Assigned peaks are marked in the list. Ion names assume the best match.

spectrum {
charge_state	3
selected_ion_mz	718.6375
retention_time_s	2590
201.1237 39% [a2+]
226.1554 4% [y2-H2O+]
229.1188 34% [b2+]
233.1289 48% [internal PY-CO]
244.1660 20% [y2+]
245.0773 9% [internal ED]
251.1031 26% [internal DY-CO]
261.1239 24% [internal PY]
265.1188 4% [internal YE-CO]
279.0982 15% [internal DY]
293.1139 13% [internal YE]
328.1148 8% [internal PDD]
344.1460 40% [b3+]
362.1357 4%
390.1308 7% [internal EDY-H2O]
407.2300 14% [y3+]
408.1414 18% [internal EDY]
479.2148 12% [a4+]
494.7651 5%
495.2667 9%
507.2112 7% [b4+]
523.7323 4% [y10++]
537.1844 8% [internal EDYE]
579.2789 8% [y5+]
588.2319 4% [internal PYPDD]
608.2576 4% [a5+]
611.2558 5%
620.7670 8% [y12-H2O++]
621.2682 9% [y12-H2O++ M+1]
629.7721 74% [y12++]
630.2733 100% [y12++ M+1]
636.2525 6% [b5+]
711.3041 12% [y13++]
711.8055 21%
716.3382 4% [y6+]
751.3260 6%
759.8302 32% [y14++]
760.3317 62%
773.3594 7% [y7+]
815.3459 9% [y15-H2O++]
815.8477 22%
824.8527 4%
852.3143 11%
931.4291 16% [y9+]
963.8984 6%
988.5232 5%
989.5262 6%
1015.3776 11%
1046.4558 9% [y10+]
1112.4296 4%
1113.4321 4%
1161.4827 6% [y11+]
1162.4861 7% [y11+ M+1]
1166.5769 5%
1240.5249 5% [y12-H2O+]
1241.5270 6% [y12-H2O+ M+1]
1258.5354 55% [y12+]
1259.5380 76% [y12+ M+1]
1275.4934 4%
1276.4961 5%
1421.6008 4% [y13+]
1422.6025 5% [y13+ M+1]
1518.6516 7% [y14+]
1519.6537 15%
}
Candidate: VEDYEPYPDDGTGHGDYPK
Chance of being right: 0.99
Runners-up: none found
Elemental formula: C95H128N22O36
Error: +2.1 ppm
Protein: NADH dehydrogenase [ubiquinone] 1 beta subcomplex subunit 8, mitochondrial (Ndufb8, A0A8C2LC04)
Organism: Cricetulus griseus

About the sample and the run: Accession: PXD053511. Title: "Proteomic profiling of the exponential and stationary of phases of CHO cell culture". Sampled organism(s): Cricetulus griseus. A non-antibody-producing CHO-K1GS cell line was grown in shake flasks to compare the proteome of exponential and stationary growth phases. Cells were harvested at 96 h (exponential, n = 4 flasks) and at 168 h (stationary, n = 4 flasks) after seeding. Enzyme used for proteolysis: trypsin. Mass spectrometer Orbitrap Eclipse, fragmentation HCD.